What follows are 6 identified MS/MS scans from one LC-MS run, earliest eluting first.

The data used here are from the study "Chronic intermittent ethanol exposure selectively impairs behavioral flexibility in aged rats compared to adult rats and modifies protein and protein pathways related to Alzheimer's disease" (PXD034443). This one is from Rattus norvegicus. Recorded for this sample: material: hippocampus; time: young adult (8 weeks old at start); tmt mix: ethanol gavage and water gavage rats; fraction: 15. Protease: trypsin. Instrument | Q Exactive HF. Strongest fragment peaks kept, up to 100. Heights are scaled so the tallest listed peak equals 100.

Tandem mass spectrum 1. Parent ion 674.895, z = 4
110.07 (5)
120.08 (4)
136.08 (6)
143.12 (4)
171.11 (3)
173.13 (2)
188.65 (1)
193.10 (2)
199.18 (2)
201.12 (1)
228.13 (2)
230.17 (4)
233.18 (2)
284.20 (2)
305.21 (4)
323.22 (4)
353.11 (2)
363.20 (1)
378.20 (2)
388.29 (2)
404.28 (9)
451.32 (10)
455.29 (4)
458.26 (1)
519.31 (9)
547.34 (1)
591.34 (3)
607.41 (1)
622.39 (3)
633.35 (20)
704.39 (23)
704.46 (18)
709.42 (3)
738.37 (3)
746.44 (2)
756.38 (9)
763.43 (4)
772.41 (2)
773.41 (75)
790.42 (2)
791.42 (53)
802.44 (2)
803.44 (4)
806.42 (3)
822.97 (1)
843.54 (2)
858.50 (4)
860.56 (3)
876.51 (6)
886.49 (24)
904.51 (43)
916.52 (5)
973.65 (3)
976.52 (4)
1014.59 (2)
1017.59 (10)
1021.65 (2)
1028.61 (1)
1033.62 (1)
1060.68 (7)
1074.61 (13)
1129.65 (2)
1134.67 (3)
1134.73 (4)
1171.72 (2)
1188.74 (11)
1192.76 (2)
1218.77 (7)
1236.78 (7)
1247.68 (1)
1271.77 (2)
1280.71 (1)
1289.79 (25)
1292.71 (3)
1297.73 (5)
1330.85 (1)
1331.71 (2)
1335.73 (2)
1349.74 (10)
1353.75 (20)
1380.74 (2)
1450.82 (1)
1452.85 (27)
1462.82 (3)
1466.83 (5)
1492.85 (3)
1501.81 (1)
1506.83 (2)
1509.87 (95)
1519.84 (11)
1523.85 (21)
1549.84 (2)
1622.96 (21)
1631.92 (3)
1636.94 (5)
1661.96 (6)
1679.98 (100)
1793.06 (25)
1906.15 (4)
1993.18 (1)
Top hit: [+304.2071]-VN[+0.9840]NASLIGLGYTQSLRPGVK[+304.2071] (confidence 95%)
From protein: Non-selective voltage-gated ion channel VDAC3 (Vdac3, Q9R1Z0)
Peak annotations: imm Y = 136.08, IG-CO internal = 143.12, IG internal = 171.11, SL-CO internal = 173.13, SL internal = 201.12, GLG internal = 228.13, LIG internal = 284.20, cleaved tag = 305.21, b1 = 404.28, y1 = 451.32, b2 = 519.31, y3 = 607.41, b3 = 633.35, b4 = 704.39, y4 = 704.46, y11-H2O²⁺ = 746.44, a5 = 763.43, b5-H2O = 773.41, b5 = 791.42, y5-NH3 = 843.54, y5 = 860.56, a6 = 876.51, b6-H2O = 886.49, b6 = 904.51, y6 = 973.65, b7 = 1017.59, y7 = 1060.68, b8 = 1074.61, y8-NH3 = 1171.72, y8 = 1188.74, y9-H2O = 1271.77, y9 = 1289.79, y10 = 1452.85, y11-NH3 = 1492.85, y11 = 1509.87, y12 = 1622.96, y13-H2O = 1661.96, y13 = 1679.98, y14 = 1793.06, y15 = 1906.15, y16 = 1993.18

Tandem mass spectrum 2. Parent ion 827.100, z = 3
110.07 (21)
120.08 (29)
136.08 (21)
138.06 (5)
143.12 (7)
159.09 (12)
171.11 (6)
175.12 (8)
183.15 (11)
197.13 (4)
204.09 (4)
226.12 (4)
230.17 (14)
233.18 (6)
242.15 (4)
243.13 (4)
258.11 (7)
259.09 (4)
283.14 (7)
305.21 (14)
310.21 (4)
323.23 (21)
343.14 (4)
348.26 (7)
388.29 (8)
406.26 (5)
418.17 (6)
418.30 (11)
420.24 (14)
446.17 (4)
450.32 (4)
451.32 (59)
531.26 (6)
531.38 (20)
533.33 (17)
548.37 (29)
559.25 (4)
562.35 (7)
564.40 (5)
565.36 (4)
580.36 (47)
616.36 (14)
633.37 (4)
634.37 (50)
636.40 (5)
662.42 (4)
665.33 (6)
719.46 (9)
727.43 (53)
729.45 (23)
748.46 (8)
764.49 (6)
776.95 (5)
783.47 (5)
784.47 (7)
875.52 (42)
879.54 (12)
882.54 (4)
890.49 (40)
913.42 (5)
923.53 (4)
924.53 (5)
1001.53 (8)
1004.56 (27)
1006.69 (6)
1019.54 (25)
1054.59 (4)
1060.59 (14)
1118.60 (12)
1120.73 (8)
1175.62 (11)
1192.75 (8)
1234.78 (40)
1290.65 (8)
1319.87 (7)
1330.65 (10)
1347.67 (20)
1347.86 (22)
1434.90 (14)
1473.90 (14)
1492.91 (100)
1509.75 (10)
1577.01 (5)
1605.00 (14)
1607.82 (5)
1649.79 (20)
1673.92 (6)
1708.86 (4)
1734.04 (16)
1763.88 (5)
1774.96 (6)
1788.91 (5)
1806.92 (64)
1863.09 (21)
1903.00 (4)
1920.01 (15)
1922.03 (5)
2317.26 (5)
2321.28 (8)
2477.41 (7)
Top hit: [+304.2071]-DITIQENGN[+0.9840]GLEYFEK[+304.2071] (confidence 90%)
From protein: Amidophosphoribosyltransferase (Ppat, P35433)
Peak annotations: imm F = 120.08, imm Y = 136.08, cleaved tag = 305.21, b1 = 420.24, y1 = 451.32, b2 = 533.33, y2-H2O = 562.35, y2 = 580.36, b3-H2O = 616.36, b3 = 634.37, y3 = 727.43, b4-H2O = 729.45, b5 = 875.52, y4 = 890.49, y5-H2O = 1001.53, b6 = 1004.56, y5 = 1019.54, b7 = 1118.60, b8 = 1175.62, b9 = 1290.65, b10-NH3 = 1330.65, b10 = 1347.67

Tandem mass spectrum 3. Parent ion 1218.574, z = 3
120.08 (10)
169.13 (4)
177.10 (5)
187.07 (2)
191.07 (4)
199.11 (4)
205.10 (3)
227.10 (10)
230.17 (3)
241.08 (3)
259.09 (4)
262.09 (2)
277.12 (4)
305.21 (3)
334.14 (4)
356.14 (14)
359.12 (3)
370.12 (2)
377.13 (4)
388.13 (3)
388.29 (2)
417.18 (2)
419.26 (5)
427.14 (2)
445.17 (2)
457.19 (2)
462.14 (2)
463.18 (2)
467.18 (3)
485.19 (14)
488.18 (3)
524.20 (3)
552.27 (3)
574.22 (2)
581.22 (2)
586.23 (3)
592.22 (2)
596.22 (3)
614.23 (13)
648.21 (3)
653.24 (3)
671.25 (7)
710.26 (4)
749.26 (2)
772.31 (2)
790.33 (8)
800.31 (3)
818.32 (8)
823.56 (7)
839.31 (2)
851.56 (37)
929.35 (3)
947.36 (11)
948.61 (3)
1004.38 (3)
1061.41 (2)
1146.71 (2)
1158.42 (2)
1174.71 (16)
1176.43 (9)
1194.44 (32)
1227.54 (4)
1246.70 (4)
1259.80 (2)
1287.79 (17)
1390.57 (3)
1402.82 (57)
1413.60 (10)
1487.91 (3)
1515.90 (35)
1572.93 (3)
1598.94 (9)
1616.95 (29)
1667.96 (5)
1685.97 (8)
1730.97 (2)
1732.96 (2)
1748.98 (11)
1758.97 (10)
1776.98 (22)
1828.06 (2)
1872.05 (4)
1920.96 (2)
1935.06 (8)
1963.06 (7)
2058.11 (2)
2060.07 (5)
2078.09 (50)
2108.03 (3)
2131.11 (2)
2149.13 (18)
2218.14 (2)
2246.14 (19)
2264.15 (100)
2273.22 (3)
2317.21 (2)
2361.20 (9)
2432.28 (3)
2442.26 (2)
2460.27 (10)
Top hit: [+304.2071]-NK[+304.2071]PPEIDITC[+57.0215]WDADPVPEEEEGFEGGD (confidence 99%)
From protein: Drebrin (Dbn1, Q07266)
Peptide ends: one end was not made by the enzyme
Peak annotations: imm F = 120.08, GF-CO internal = 177.10, DA internal = 187.07, y2 = 191.07, PE-CO internal = 199.11, GF internal = 205.10, PE internal = 227.10, EE-H2O internal = 241.08, EE internal = 259.09, TC[+57.0215] internal = 262.09, FE internal = 277.12, cleaved tag = 305.21, EGF internal = 334.14, PEE internal = 356.14, y4-H2O = 359.12, EEE-H2O internal = 370.12, y4 = 377.13, EEE internal = 388.13, b1 = 419.26, C[+57.0215]WD internal = 462.14, EEGF internal = 463.18, PEEE internal = 485.19, WDAD internal = 488.18, y5 = 524.20, PPEID internal = 552.27, y6 = 581.22, PEEEE internal = 614.23, PEEEEG internal = 671.25, y7 = 710.26, a2 = 823.56, y8 = 839.31, b2 = 851.56, b3 = 948.61, a5 = 1146.71, b5 = 1174.71, y11-H2O = 1176.43, y11 = 1194.44, a6 = 1259.80, b6 = 1287.79, y13 = 1390.57, b7 = 1402.82, a8 = 1487.91, b8 = 1515.90, b9-H2O = 1598.94, b9 = 1616.95, a10 = 1748.98, b10-H2O = 1758.97, b10 = 1776.98, a11 = 1935.06, b11 = 1963.06, b12-H2O = 2060.07, b12 = 2078.09, b13-H2O = 2131.11, b13 = 2149.13, b14-H2O = 2246.14, b14 = 2264.15, b15 = 2361.20, a16 = 2432.28, b16-H2O = 2442.26, b16 = 2460.27

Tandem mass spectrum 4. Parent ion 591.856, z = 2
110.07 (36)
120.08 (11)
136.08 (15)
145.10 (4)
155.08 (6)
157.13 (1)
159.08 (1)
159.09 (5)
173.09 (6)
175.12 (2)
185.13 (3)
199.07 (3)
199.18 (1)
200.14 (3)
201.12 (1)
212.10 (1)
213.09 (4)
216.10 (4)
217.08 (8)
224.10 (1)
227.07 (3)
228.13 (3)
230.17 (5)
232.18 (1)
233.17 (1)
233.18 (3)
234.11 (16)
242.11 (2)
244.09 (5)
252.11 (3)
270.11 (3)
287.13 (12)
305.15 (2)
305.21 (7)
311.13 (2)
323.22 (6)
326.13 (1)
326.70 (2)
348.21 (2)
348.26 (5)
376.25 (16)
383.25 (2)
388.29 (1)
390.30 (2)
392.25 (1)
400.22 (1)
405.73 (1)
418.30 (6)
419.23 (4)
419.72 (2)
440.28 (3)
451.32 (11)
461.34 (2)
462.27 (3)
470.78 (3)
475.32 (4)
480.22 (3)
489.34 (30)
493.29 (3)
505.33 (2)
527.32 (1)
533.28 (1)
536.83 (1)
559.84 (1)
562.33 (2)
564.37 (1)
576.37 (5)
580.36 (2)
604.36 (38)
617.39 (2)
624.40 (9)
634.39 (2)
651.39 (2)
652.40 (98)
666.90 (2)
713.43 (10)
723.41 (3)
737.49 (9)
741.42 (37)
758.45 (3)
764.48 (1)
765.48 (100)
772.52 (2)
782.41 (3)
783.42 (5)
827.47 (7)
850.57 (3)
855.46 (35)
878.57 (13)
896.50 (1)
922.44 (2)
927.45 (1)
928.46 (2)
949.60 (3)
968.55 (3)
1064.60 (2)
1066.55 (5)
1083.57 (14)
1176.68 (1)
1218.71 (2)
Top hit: [+304.2071]-ALYLIATN (confidence 98%)
Peptide ends: one end was not made by the enzyme
Peak annotations: imm Y = 136.08, AT-CO internal = 145.10, AT-H2O internal = 155.08, IA-CO internal = 157.13, AT internal = 173.09, IA internal = 185.13, y2-H2O = 216.10, y2-NH3 = 217.08, y2 = 234.11, y3-H2O = 287.13, y3 = 305.15, cleaved tag = 305.21, a1 = 348.26, b1 = 376.25, y4-H2O = 400.22, a2 = 461.34, b2 = 489.34, a3 = 624.40, b3-H2O = 634.39, b3 = 652.40, a4 = 737.49, b4 = 765.48, a5 = 850.57, b5 = 878.57, b6 = 949.60

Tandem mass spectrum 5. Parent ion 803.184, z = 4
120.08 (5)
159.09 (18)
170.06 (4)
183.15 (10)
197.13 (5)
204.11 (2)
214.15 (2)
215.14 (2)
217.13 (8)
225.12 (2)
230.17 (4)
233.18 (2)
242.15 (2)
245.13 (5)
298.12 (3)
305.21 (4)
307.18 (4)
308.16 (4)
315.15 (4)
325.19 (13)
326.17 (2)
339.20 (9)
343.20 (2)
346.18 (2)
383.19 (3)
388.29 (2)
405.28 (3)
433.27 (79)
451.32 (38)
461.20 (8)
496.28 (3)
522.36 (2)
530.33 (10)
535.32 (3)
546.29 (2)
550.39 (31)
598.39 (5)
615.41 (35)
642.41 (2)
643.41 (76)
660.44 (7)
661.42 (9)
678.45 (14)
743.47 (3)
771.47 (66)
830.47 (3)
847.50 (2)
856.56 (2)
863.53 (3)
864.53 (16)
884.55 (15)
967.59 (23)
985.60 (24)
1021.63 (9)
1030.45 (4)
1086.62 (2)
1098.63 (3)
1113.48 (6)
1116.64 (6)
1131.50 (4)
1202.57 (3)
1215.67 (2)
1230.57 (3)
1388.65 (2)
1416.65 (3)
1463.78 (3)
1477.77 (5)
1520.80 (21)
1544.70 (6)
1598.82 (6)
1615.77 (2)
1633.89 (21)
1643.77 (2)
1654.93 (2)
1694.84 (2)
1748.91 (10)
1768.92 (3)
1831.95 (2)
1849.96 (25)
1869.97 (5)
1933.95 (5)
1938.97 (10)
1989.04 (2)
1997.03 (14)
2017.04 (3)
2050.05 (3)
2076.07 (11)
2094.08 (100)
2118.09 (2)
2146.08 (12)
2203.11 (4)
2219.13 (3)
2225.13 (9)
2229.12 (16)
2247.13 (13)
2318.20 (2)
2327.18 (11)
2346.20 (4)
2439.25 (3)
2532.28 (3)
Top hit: [+304.2071]-QPIQITMPFTDIGTFETVWQVK[+304.2071] with a sodium ion in place of a proton (+21.982 Da); the site is not settled (confidence 90%)
From protein: CB1 cannabinoid receptor-interacting protein 1 (Cnrip1, Q5M7A7)
Peak annotations: imm F = 120.08, imm W = 159.09, IT-H2O internal = 197.13, IQ-CO internal = 214.15, IT internal = 215.14, PF-CO internal = 217.13, IQ internal = 242.15, PF internal = 245.13, cleaved tag = 305.21, WQ internal = 315.15, QIT-H2O internal = 325.19, PIQ internal = 339.20, QIT internal = 343.20, PFT internal = 346.18, a1 = 405.28, b1 = 433.27, y1 = 451.32, b2 = 530.33, y2 = 550.39, a3 = 615.41, b3 = 643.41, y3-H2O = 660.44, y3-NH3 = 661.42, y3 = 678.45, a4 = 743.47, b4 = 771.47, y4-NH3 = 847.50, a5 = 856.56, y4 = 864.53, b5 = 884.55, b6-H2O = 967.59, b6 = 985.60, b7-H2O = 1098.63, b7 = 1116.64, b11 = 1598.82, y12 = 1748.91, b13 = 1768.92, y13-H2O = 1831.95, y13 = 1849.96, b14 = 1869.97, a15 = 1989.04, y14 = 1997.03, b15 = 2017.04, y15-H2O = 2076.07, y15 = 2094.08, a16 = 2118.09, b16 = 2146.08, a17 = 2219.13, y16 = 2225.13, b17-H2O = 2229.12, b17 = 2247.13, a18 = 2318.20, b18 = 2346.20, y18 = 2439.25, b19 = 2532.28

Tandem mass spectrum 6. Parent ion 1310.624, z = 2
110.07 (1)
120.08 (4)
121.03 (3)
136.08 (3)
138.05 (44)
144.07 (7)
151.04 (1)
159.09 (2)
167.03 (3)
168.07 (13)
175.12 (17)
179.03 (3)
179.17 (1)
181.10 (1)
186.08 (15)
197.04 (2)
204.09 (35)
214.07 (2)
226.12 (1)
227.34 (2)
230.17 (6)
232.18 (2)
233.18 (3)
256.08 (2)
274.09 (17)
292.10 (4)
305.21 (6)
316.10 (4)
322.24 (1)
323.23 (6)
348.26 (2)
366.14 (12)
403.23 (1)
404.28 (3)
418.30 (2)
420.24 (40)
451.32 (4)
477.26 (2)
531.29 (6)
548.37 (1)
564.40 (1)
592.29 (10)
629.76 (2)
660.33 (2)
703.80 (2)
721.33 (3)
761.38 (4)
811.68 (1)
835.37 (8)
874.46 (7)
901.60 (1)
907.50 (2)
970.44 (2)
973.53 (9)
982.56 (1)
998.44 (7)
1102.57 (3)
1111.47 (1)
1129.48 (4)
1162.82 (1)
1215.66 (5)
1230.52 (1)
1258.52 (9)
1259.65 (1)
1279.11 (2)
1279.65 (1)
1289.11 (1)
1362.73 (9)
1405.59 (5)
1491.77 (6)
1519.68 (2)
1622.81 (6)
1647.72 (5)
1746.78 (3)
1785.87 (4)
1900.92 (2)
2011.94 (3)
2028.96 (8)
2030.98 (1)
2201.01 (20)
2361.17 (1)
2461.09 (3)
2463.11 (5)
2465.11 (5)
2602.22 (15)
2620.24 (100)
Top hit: [+304.2071]-N[+0.9840]GDENYMEFLEVLTEQLDR (confidence 99%)
From protein: Solute carrier family 12 member 5 (Slc12a5, Q63633)
Peak annotations: imm F = 120.08, imm Y = 136.08, y1 = 175.12, cleaved tag = 305.21, y3 = 403.23, b1 = 420.24, b2 = 477.26, y4 = 531.29, b3 = 592.29, y5 = 660.33, b4 = 721.33, y6 = 761.38, b5 = 835.37, y7 = 874.46, a6 = 970.44, y8 = 973.53, b6 = 998.44, y9 = 1102.57, b7-H2O = 1111.47, b7 = 1129.48, y10 = 1215.66, a8 = 1230.52, b8 = 1258.52, y11 = 1362.73, b9 = 1405.59, y12 = 1491.77, y13 = 1622.81, b11 = 1647.72, b12 = 1746.78, y14 = 1785.87, y16-NH3 = 2011.94, y16 = 2028.96, y18 = 2201.01, precursor = 2620.24